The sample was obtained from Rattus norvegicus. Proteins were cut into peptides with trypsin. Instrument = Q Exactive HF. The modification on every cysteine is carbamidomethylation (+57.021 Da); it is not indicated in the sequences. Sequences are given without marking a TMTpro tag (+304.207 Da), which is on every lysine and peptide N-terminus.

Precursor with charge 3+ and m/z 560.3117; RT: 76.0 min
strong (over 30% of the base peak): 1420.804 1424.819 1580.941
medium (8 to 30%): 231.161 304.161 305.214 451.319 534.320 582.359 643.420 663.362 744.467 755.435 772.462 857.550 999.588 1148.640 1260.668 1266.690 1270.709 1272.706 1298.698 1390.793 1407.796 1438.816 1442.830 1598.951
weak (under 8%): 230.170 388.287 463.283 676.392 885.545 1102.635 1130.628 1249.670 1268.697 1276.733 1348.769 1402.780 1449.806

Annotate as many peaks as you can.
y1 = 451.319, y2 = 582.359, b1(2+) = 231.161, b3-H3PO4 = 643.420, b4-H3PO4 = 772.462, b5-H3PO4 = 885.545, b6-H3PO4 = 999.588, b7-H3PO4 = 1130.628, cleaved tag = 305.214

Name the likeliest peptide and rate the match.
RIS(+79.97)ELNMK, confident